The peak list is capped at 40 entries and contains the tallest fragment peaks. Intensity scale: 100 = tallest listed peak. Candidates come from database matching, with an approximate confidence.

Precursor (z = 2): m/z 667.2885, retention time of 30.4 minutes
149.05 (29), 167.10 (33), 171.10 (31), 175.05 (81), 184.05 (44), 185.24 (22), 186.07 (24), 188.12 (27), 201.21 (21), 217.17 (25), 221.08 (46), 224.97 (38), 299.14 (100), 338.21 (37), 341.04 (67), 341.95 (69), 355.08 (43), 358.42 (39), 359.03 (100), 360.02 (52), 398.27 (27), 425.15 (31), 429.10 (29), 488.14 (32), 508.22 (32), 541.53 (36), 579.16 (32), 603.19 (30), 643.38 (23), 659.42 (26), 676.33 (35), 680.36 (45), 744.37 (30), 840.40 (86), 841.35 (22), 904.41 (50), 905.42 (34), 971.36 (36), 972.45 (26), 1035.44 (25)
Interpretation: LGQMC[Carbamidomethyl]TAM[Oxidation]SYR (secure)
PTMs: carbamidomethylation on C5 and oxidation on M8 | Chemical formula: C53H88N16O18S3 | Explained intensity: 27% | Cleavages seen: 8 of 10 | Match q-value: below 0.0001 | From protein: Luciferase-like protein (MSMEI_5564, I7GFN4) | Position in protein: 79-89 | Order not shown by the fragments: L1-G2, A7-M8
Identified fragments:
175.05 y1
338.21 y2
425.15 y3
643.38 y5
744.37 y6
904.41 y7
1035.44 y8
171.10 b2
299.14 b3
905.42 y7 iso1

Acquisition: The sample under study is from Mycolicibacterium smegmatis. The sample: material: whole cells; medium: Middlebrook 7H9; time: mid-exponential phase (OD600 0.8); genotype: nagA deletion mutant. Cleavage enzyme: trypsin. Instrument: Orbitrap Fusion. MS2 resolution: low (0.5 m/z tolerance).